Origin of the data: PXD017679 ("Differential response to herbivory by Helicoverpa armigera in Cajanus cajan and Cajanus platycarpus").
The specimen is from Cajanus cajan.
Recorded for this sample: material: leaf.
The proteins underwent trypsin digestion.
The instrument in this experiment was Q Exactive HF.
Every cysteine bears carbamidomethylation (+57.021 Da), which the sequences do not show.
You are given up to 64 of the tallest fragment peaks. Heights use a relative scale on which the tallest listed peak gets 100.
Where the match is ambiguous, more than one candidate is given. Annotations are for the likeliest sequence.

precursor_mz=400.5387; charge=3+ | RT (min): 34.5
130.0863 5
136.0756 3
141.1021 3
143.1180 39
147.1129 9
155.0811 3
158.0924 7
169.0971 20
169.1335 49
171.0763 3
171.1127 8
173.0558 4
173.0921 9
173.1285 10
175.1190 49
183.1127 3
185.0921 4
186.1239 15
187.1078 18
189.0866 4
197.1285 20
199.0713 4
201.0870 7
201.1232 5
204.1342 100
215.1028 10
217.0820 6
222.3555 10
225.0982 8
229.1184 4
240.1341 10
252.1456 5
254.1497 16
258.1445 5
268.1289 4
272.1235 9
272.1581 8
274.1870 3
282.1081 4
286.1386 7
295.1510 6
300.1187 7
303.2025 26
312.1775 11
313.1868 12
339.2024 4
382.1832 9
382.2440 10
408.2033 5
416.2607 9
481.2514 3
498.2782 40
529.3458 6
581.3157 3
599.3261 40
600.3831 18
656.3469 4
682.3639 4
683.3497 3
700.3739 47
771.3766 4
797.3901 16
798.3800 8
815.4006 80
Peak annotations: 175.1190 -> y1, 312.1775 -> y2, 498.2782 -> y4, 599.3261 -> y5, 700.3739 -> y6, 815.4006 -> y7, 408.2033 -> y7²⁺, 215.1028 -> b2, 272.1235 -> b3, 158.0924 -> y1-NH3, 295.1510 -> y2-NH3, 382.1832 -> y3-NH3, 481.2514 -> y4-NH3, 581.3157 -> y5-H2O, 682.3639 -> y6-H2O, 683.3497 -> y6-NH3, 797.3901 -> y7-H2O, 798.3800 -> y7-NH3, 187.1078 -> a2, 143.1180 -> GI-CO internal, 171.1127 -> GI internal, 173.0558 -> DG internal, 173.1285 -> TV-CO internal, 183.1127 -> TV-H2O internal, 189.0866 -> DT-CO internal, 199.0713 -> DT-H2O internal, 201.1232 -> TV internal, 217.0820 -> DT internal, 225.0982 -> SH internal, 229.1184 -> ID internal, 286.1386 -> DGI internal
What it could be:
1. VDGIDTTVSHR, 0.99
PTMs: none
Elemental formula: C49H82N16O19
Monoisotopic mass: 1198.5942 Da
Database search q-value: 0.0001
Protein: Prolyl endopeptidase (KK1_008197, A0A151U831)
Protein positions: 334-344
Species: Cajanus cajan
Precursor neutral mass: 1198.594 Da
Residues whose order the peaks leave open: V1-D2, V8-S9